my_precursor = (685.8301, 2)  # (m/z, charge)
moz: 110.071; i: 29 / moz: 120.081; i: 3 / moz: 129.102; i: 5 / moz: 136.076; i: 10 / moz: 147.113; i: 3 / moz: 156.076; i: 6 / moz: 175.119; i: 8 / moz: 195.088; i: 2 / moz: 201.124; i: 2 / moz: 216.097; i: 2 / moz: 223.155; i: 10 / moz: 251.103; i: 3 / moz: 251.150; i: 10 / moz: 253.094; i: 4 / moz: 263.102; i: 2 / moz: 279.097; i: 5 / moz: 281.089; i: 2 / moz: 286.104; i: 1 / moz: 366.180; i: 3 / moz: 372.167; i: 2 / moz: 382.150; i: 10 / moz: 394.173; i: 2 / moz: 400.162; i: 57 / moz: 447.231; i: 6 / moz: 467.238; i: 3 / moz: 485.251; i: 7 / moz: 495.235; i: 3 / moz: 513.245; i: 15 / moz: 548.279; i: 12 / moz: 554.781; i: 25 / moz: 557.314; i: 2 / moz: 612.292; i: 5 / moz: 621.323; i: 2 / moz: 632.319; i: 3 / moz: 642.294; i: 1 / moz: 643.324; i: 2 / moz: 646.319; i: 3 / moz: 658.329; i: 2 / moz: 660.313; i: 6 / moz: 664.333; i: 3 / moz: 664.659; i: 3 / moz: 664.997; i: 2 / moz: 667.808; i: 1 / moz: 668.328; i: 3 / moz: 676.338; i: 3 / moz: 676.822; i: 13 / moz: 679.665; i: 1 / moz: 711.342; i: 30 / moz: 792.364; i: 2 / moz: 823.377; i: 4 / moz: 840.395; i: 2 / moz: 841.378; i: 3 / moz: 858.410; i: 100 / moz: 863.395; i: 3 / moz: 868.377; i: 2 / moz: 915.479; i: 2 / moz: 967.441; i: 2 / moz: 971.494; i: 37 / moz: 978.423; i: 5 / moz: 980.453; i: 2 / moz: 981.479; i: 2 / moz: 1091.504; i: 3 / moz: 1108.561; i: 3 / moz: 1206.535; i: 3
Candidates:
  FDHIFYTGSQR, almost certain
Theoretical neutral mass: 1369.6415 Da
Intensity explained: 83%
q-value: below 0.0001
Observed mass: 1369.646 Da
Stretches of unproven order: G8-Q10
Assignments: 110.071 = Imm-H, 120.081 = Imm-F, 136.076 = Imm-Y, 175.119 = y1, 216.097 = internal-SQ, 223.155 = internal-HI-28, 251.150 = internal-HI, 253.094 = internal-DH, 263.102 = b2, 366.180 = internal-DHI, 372.167 = a3, 382.150 = b3-18, 400.162 = b3, 447.231 = y4, 485.251 = a4, 495.235 = b4-18, 513.245 = b4, 548.279 = y5, 554.781 = y9^2+, 612.292 = y10^2+, 632.319 = a5, 660.313 = b5, 676.822 = prec-18^2+, 711.342 = y6, 823.377 = b6, 840.395 = y7-18, 841.378 = y7-17, 858.410 = y7, 971.494 = y8, 1108.561 = y9

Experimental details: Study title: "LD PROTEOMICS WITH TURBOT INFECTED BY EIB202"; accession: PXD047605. The sample was obtained from Scophthalmus maximus. Conditions of this sample: material: liver lipid droplets; time: 48 hours post-injection; treatment: PBS injection (control). Enzyme used for proteolysis: trypsin. Fragment spectra were generated by HCD and measured on Q Exactive HF.